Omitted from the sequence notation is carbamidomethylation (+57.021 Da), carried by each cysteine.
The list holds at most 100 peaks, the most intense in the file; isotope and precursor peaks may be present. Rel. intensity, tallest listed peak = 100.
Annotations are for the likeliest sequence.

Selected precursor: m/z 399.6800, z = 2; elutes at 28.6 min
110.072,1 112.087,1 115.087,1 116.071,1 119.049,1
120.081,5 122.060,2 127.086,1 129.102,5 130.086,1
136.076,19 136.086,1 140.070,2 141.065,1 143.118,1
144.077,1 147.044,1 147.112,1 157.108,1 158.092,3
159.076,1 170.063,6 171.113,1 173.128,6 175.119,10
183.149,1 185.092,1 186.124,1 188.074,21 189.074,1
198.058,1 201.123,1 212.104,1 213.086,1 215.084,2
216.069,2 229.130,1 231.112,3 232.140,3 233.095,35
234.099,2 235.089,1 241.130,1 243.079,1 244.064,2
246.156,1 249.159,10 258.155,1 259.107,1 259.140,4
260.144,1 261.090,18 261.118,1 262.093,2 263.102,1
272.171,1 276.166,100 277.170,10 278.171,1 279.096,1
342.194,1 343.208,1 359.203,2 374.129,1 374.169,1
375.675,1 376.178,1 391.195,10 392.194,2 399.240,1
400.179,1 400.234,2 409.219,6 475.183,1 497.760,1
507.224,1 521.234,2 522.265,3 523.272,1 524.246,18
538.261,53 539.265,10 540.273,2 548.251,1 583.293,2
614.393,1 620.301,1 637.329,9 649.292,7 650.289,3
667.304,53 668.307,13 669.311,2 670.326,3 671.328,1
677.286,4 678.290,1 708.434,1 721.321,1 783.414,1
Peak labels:
* 112.087 = Imm-R-NH3
* 120.081 = Imm-F
* 157.108 = y1-H2O
* 158.092 = y1-NH3
* 175.119 = y1
* 233.095 = a2
* 234.099 = a2 13C
* 243.079 = b2-H2O
* 258.155 = y2-H2O
* 259.140 = y2-NH3
* 260.144 = y2-NH3 13C
* 261.090 = b2
* 261.118 = y4-NH3 2+
* 262.093 = b2 13C
* 263.102 = int. FD
* 276.166 = y2
* 277.170 = y2 13C
* 278.171 = y2 13C2
* 374.169 = y3-NH3
* 391.195 = y3
* 392.194 = y3 13C
* 521.234 = y4-NH3
* 538.261 = y4
* 539.265 = y4 13C
* 540.273 = y4 13C2
* 649.292 = y5-H2O
* 667.304 = y5
* 668.307 = y5 13C
* 669.311 = y5 13C2
Putative peptide: MEFDTR
ID confidence: 90%
Competing matches: n/a
Error: +9.6 ppm | Intensity explained: 67% | Cleavages seen: 5 of 5 | Protein match: NADH dehydrogenase [ubiquinone] iron-sulfur protein 4, mitochondrial (NDUFS4, O43181) | Stretches of unproven order: none

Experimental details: Species sampled: Homo sapiens. Proteins were subjected to digestion with trypsin. These are HCD spectra.